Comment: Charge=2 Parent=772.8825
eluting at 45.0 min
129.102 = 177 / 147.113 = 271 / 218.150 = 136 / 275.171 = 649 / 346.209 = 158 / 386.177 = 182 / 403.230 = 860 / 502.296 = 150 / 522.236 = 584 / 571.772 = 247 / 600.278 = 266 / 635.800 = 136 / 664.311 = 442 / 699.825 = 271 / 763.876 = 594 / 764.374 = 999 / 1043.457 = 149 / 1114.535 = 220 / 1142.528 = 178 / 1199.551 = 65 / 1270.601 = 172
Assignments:
y1+: 147.113
y2+: 218.150
y3+: 275.171
y4+: 346.209
y5+: 403.230
y6+: 502.296
b4+: 386.177
b10+: 1043.457
b10++: 522.236
b11+: 1142.528
b11++: 571.772
b12+: 1199.551
b12++: 600.278
b13+: 1270.601
b13++: 635.800
b14++: 664.311
b15++: 699.825
y1-H2O+: 129.102
a11+: 1114.535
p-H2O++: 763.876
p-NH3++: 764.374
ID: GGRDHSTFANVGAGAK
Confidence: 90%
Competing matches: nothing close
Elemental formula: C64H101N23O22
Error: +0.8 ppm
Share of listed intensity explained: 100%
Measured neutral mass: 1543.750 Da

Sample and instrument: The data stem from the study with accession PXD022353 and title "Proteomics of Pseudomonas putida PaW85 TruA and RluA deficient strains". Biological source: Pseudomonas putida KT2440. Sample conditions: strain: PaW85 (KT2440 isogenic); material: whole cells; genotype: wild type; medium: M9 glucose + casamino acids; time: mid-log phase. The proteins were cleaved with trypsin. Instrument used: LTQ Orbitrap XL.